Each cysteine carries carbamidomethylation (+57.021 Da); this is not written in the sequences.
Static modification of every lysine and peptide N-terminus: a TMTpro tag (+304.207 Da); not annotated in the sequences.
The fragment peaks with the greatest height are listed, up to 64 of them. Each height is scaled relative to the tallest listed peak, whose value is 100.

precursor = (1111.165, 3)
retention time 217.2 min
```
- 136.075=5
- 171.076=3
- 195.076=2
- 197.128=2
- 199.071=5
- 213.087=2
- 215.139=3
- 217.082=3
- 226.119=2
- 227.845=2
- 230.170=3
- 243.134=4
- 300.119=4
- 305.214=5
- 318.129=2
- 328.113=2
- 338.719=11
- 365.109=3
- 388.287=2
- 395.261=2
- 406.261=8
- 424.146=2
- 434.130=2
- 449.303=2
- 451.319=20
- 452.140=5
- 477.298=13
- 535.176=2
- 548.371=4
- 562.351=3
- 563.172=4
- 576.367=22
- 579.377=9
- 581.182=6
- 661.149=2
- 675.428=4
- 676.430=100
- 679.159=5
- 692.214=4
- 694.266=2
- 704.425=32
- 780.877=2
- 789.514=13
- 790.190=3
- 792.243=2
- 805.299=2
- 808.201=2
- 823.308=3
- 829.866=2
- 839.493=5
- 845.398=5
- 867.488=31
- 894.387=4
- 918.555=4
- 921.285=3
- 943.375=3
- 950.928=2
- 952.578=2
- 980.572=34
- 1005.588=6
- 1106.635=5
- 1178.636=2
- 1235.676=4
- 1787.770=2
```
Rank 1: TAVQYIES[Phospho]S[Phospho]DS[Phospho]EEIETSELPQK - 0.95
Modifications: phosphorylation on S8, phosphorylation on S9 and phosphorylation on S11 | Theoretical neutral mass: 3330.4732 Da | Source protein: Helicase-like transcription factor (HLTF, Q14527) | Taxon: Homo sapiens | Precursor neutral mass: 3330.473 Da | Residues whose order the peaks leave open: E7-I14
Peak identities: 451.319 y1, 579.377 y2, 676.430 y3, 338.719 y3++, 789.514 y4, 395.261 y4++, 918.555 y5, 1005.588 y6, 1106.635 y7, 1235.676 y8, 406.261 b1, 477.298 b2, 576.367 b3, 704.425 b4, 867.488 b5, 980.572 b6, 562.351 y2-NH3, 1178.636 b8-H3PO4, 449.303 a2, 548.371 a3, 839.493 a5, 952.578 a6, 199.071 int. SE-H2O, 215.139 int. IE-CO, 217.082 int. SE, 226.119 int. PQ, 243.134 int. IE, 300.119 int. ETS-H2O, 318.129 int. ETS, 136.075 Imm-Y, 305.214 cleaved tag

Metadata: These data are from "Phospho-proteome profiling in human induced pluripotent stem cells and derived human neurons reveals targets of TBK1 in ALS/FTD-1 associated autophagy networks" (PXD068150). The biological material was derived from Homo sapiens. Sample details: method: TMTpro 18-plex, Orbitrap HCD MS2. Protease used: trypsin. Acquired with HCD fragmentation.